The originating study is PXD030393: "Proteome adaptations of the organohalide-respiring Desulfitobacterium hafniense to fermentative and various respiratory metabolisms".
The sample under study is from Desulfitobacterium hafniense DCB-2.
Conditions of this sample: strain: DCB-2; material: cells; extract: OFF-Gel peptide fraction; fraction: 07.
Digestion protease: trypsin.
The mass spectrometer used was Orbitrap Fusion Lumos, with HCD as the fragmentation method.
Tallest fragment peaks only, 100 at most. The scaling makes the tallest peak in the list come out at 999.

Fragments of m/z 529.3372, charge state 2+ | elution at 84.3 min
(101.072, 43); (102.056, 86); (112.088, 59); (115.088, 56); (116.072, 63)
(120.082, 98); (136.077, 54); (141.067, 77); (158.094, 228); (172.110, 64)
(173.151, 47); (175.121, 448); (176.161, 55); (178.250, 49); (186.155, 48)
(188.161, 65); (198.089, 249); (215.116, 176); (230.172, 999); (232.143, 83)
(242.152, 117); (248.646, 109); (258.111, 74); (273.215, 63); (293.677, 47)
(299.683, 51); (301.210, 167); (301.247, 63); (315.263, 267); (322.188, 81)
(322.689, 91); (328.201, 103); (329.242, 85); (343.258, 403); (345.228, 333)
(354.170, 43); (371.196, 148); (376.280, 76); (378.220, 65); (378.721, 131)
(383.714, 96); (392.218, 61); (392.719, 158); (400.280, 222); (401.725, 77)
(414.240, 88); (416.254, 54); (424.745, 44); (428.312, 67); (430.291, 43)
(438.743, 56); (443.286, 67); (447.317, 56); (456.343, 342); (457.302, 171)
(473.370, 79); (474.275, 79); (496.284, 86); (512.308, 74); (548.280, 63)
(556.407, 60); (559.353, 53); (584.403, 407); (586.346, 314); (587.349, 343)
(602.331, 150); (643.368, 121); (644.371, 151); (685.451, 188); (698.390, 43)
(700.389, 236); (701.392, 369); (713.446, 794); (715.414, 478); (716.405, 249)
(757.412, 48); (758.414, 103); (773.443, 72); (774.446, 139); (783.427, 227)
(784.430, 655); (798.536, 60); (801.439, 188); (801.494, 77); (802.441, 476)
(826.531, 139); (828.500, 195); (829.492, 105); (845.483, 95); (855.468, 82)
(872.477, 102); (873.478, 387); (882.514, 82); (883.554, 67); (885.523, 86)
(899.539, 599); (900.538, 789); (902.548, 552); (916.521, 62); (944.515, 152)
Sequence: [TMT6plex]-LLQELGR, 60% or [TMT6plex]-ILQELGR, 35%
I/L variants: identical fragment masses.
Precursor neutral mass: 1056.660 Da
Fragment annotation, taking the likeliest candidate:
230.172  tag ion
713.446  b4
715.414  y6
175.121  y1
584.403  b3
343.258  b1
456.343  b2
345.228  y3
315.263  a1
158.094  y1-NH3
685.451  a4
215.116  y2-NH3
602.331  y5
371.196  LQE internal
826.531  b5
328.201  y3-NH3
102.056  imm(E)
232.143  y2
474.275  y4
883.554  b6
556.407  a3
798.536  a5
112.088  imm(R-NH3)
698.390  y6-NH3
101.072  imm(Q)